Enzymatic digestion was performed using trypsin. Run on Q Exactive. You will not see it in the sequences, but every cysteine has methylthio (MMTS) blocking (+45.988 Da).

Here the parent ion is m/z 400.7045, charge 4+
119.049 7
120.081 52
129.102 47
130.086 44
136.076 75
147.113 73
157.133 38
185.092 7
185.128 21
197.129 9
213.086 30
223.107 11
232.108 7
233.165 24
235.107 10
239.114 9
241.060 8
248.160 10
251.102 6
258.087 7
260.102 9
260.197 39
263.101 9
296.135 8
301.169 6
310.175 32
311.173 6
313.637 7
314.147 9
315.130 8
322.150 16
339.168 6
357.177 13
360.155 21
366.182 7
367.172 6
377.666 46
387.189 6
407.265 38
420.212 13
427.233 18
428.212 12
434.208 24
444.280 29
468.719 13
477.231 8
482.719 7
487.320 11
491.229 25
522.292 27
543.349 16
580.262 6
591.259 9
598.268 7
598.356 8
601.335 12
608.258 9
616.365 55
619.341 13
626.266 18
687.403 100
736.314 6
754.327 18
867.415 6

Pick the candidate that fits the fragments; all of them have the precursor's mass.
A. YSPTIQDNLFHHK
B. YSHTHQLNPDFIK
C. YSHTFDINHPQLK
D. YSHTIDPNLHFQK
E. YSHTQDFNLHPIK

Select B (YSHTHQLNPDFIK).

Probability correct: 0.99
Peak identities:
120.081  imm(F)
129.102  y(1)-H2O
130.086  y(1)-NH3
136.076  imm(Y)
147.113  y(1)
185.092  int(PD-CO)
213.086  int(PD)
223.107  a(2)
235.107  int(DF-CO)
239.114  int(HT)
251.102  b(2)
260.197  y(2)
263.101  int(DF)
301.169  y(5)-H2O^2
310.175  y(5)^2
313.637  b(5)^2
360.155  int(PDF)
367.172  int(THQ)
377.666  b(6)^2
407.265  y(3)
434.208  b(7)^2
482.719  b(8)-NH3^2
491.229  b(8)^2
522.292  y(4)
598.268  a(5)
601.335  y(5)-H2O
608.258  b(5)-H2O
619.341  y(5)
626.266  b(5)
736.314  b(6)-H2O
754.327  b(6)
867.415  b(7)